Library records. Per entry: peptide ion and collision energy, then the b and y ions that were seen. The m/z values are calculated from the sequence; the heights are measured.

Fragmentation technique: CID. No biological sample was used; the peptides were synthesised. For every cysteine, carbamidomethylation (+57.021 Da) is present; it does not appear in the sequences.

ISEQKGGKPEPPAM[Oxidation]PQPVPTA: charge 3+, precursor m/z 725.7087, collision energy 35
• 288.16[20] <y3>
• 576.31[4] <b11++>
• 612.34[6] <y6>
• 709.39[2] <y7>
• 782.40[20] <b15++>
• 894.95[10] <b17++>
• 944.49[100] <b18++>

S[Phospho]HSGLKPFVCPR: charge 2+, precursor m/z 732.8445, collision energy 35
• 272.17[7] <y2>
• 305.06[10] <b2>
• 345.65[3] <b6++>
• 388.20[1] <y6++>
• 392.10[3] <b3>
• 394.18[2] <b7++>
• 432.20[14] <y3>
• 449.12[4] <b4>
• 452.25[2] <y7++>
• 508.79[2] <y8++>
• 517.25[5] <b9++>
• 531.27[67] <y4>
• 537.30[8] <y9++>
• 562.20[23] <b5>
• 580.82[23] <y10++>
• 597.26[3] <b10++>
• 645.79[5] <b11++>
• 649.35[100] <y11++>
• 690.30[35] <b6>
• 775.39[96] <y6>
• 787.35[2] <b7>
• 903.49[18] <y7>
• 934.42[3] <b8>
• 1016.57[6] <y8>
• 1033.49[4] <b9>
• 1073.59[20] <y9>
• 1160.62[14] <y10>
• 1193.52[2] <b10>

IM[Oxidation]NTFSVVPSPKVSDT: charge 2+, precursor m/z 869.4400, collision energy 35
• 375.17[2] <b3>
• 476.22[2] <b4>
• 623.29[3] <b5>
• 646.34[12] <y6>
• 708.88[4] <b13++>
• 710.32[1] <b6>
• 733.37[4] <y7>
• 752.40[3] <b14++>
• 809.39[18] <b7>
• 812.90[10] <y15++>
• 830.43[100] <y8>
• 908.45[14] <b8>
• 929.49[34] <y9>
• 1005.51[2] <b9>
• 1028.56[5] <y10>
• 1092.54[4] <b10>
• 1115.59[14] <y11>
• 1262.66[5] <y12>
• 1363.71[2] <y13>
• 1416.76[2] <b13>
• 1477.75[7] <y14>

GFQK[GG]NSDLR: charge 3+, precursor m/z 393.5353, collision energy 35
• 175.12[4] <y1>
• 202.12[1] <y3++>
• 205.10[60] <b2>
• 245.63[9] <y4++>
• 288.20[75] <y2>
• 302.66[17] <y5++>
• 333.16[17] <b3>
• 345.17[37] <b5++>
• 388.69[7] <b6++>
• 403.23[54] <y3>
• 423.73[40] <y6++>
• 446.20[18] <b7++>
• 487.75[100] <y7++>
• 490.26[41] <y4>
• 502.74[2] <b8++>
• 561.29[2] <y8++>
• 575.29[13] <b4>
• 604.30[16] <y5>
• 689.34[5] <b5>